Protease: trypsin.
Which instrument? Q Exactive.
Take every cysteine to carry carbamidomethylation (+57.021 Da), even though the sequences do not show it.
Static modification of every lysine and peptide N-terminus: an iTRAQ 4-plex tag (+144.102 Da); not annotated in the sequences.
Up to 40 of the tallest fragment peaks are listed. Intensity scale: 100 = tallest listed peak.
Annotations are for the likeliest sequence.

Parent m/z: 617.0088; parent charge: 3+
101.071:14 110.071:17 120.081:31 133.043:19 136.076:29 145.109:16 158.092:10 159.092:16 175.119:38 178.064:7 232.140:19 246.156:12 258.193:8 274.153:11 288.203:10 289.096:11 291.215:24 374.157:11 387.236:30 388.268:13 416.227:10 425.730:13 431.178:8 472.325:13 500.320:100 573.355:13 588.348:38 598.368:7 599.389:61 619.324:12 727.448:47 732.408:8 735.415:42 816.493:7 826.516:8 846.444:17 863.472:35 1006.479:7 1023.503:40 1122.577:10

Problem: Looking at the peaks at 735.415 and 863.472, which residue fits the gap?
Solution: Observed difference: 128.057. Matching residue: glutamine (Q). Residue mass: 128.059.

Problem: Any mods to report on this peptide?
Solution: None to report.

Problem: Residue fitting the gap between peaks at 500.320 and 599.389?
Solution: The difference is 99.069, which corresponds to valine (V), residue mass 99.068.

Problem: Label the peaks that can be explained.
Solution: immonium Q = 101.071 | immonium F = 120.081 | immonium C(cam) = 133.043 | cleaved tag = 145.109 | y1-NH3 = 158.092 | y1 = 175.119 | a1 = 246.156 | b1 = 274.153 | y2 = 288.203 | internal CQ = 289.096 | b2 = 387.236 | a3 = 472.325 | b3 = 500.320 | y5 = 588.348 | b4 = 599.389 | b5 = 727.448 | y6 = 735.415 | b6 = 826.516 | y7-NH3 = 846.444 | y7 = 863.472 | y8-NH3 = 1006.479 | y8 = 1023.503 | y9 = 1122.577

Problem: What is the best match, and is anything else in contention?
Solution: ELLVQVCQFSNVLR (0.99)

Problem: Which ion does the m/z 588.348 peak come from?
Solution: The m/z 588.348 peak is y5, meaning the last 5 residues (SNVLR), charge 1+.